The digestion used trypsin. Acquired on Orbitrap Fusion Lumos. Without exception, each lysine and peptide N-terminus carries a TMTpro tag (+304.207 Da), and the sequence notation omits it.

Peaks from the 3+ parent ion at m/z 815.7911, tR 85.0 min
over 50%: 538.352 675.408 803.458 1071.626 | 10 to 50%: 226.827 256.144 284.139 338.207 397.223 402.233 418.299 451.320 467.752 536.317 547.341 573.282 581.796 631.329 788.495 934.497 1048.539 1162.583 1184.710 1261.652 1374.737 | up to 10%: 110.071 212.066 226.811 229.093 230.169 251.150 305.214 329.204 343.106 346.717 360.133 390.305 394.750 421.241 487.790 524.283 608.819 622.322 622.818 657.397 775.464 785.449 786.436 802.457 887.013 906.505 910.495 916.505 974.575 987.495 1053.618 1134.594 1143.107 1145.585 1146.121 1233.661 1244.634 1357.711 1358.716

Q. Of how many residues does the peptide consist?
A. A total of 15 residues.

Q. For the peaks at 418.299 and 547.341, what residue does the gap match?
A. The residue matching the gap of 129.042 is glutamate (E), residue mass 129.043.

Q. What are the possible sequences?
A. LEQQMNNVLPWLHSK, 99%

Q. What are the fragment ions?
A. immonium H = 110.07, internal NN = 229.09, internal LH = 251.15, internal PW-28 = 256.14, internal PW = 284.14, intact tag = 305.21, y3-18(2+) = 329.20, y3(2+) = 338.21, internal MNN = 360.13, a1 = 390.31, y4(2+) = 394.75, internal LPW = 397.22, b1 = 418.30, y1 = 451.32, y5(2+) = 487.79, y6(2+) = 536.32, y2 = 538.35, b2 = 547.34, y3-18 = 657.40, a4 = 775.46, b4-18 = 785.45, b4-17 = 786.44, y4 = 788.50, b4 = 803.46, a5 = 906.51, b5 = 934.50, y5 = 974.58, b6 = 1048.54, y6-18 = 1053.62, y6 = 1071.63, a7 = 1134.59, b7 = 1162.58, y7 = 1184.71, a8 = 1233.66, b8-17 = 1244.63, b8 = 1261.65, b9-17 = 1357.71, b9-17 isotope = 1358.72, b9 = 1374.74

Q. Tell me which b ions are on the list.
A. b1, b2, b4, b5, b6, b7, b8 and b9.

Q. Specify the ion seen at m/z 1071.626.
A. It is y6 at m/z 1071.626: the last 6 residues (PWLHSK), charge 1+.

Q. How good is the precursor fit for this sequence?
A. The calculated value is m/z 815.7905, and the resulting error is +0.8 ppm.